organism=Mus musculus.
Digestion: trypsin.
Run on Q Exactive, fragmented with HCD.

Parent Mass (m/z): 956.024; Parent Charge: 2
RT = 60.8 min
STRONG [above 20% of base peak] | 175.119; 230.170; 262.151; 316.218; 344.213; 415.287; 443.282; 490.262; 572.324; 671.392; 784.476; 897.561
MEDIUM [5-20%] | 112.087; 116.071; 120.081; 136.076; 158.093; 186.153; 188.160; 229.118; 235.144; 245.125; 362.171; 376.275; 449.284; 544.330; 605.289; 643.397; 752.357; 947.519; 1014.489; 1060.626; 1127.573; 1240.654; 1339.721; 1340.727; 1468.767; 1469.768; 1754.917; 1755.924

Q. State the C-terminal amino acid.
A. Arginine, i.e. R.

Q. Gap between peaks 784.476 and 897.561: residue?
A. Gap 113.085: leucine or isoleucine (L/I), residue mass 113.084.

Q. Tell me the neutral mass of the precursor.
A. 1910.033 Da; that is (m/z − 1.00728) times 2.

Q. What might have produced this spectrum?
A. {"[+229.1629]-NVEVLIYVFDVESR": "99%"}

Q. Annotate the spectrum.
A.
  175.119 y1 +R
  262.151 y2 +S
  490.262 y4 +VE
  605.289 y5 +D
  752.357 y6 +F
  1014.489 y8 +YV
  1127.573 y9 +I
  1240.654 y10 +L
  1339.721 y11 +V
  1468.767 y12 +E
  344.213 b1 +[+229.1629]-N
  443.282 b2 +V
  572.324 b3 +E
  671.392 b4 +V
  784.476 b5 +L
  897.561 b6 +I
  1060.626 b7 +Y
  158.093 y1-17
  245.125 y2-17
  316.218 a1
  415.287 a2
  544.330 a3
  643.397 a4
  947.519 parent-17^2
  229.118 internal VE
  362.171 internal VFD
  112.087 immonium R-17
  120.081 immonium F
  136.076 immonium Y
  230.170 intact tag
  1340.727 y11 13C
  1469.768 y12 13C

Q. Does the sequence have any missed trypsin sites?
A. None present.

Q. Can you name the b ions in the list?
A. b1, b2, b3, b4, b5, b6 and b7.